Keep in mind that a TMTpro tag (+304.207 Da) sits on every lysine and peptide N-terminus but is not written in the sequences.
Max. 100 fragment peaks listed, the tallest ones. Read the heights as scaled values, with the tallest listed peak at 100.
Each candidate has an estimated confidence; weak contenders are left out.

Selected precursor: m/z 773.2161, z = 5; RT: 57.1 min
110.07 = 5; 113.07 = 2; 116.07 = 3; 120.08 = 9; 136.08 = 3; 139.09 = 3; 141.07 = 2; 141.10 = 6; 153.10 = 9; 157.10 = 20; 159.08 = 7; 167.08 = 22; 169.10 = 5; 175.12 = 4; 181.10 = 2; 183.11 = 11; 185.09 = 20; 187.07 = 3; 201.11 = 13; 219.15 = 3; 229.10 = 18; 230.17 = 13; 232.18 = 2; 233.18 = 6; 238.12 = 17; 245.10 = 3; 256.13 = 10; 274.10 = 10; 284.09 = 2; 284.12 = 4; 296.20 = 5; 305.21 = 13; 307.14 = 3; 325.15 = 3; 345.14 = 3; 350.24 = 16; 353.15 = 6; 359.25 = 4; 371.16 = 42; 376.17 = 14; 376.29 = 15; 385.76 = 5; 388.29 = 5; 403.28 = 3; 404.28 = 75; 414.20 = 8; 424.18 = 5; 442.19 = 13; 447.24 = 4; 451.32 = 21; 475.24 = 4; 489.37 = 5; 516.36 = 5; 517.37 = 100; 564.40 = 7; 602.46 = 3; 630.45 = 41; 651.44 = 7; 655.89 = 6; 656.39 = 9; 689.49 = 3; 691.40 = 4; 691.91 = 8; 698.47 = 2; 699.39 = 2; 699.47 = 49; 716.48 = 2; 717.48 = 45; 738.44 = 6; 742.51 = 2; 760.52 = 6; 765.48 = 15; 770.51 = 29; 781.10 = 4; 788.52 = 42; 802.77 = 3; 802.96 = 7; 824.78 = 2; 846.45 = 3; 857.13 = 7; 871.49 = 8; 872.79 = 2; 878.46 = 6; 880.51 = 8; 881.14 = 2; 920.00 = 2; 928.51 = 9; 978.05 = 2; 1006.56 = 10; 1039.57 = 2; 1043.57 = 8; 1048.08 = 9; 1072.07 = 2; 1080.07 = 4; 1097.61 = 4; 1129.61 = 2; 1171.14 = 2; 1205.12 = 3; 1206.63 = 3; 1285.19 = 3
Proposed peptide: VIISAPSADAPMFVM[Oxidation]GVNHEKYDNSLK
Confidence in the match: moderate
Close rivals: VIISAPSADAPM[Oxidation]FVMGVNHEKYDNSLK, very low
Source protein: Glyceraldehyde-3-phosphate dehydrogenase (GAPDH, P04406)
Measured neutral mass: 3861.044 Da
Annotation under the best match: b2 517.37 | b1 404.28 | b4-H2O 699.47 | b4 717.48 | internal PSAD 371.16 | b5 788.52 | b3 630.45 | b5-H2O 770.51 | internal PS-H2O 167.08 | y1 451.32 | internal GV 157.10 | internal PS 185.09 | internal PM 229.10 | internal SAP-H2O 238.12 | y4 765.48 | a1 376.29 | internal PMF 376.17 | internal PSADA 442.19 | internal PM-CO 201.11 | cleaved tag 305.21 | y12^2 1006.56 | internal SAD 274.10 | internal SAP 256.13 | y10^2 928.51 | immonium F 120.08 | y13-CH4SO^2 1048.08 | y5 880.51 | y6 1043.57 | y9^2 871.49 | y2 564.40 | y3 651.44 | y8^2 802.96 | internal SA 159.08 | y17^3 878.46 | y7^2 738.44 | a5 760.52 | internal AP-CO 141.10 | immonium H 110.07 | a2 489.37 | internal AP 169.10 | internal PMFV 475.24 | y14-CH4SO^2 1097.61 | y13^2 1080.07 | internal DAP 284.12 | internal AD 187.07 | a3 602.46 | internal SADA 345.14 | a4 689.49 | immonium Y 136.08 | y10-NH3^2 920.00 | y14^2 1129.61 | internal SA-H2O 141.07 | y11^2 978.05

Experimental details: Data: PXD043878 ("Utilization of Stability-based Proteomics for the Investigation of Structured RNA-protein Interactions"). Species sampled: Homo sapiens. Conditions of this sample: strain: LNCaP; material: nuclear lysate. The proteins underwent trypsin digestion. Instrument = Orbitrap Exploris 480; fragmentation = HCD.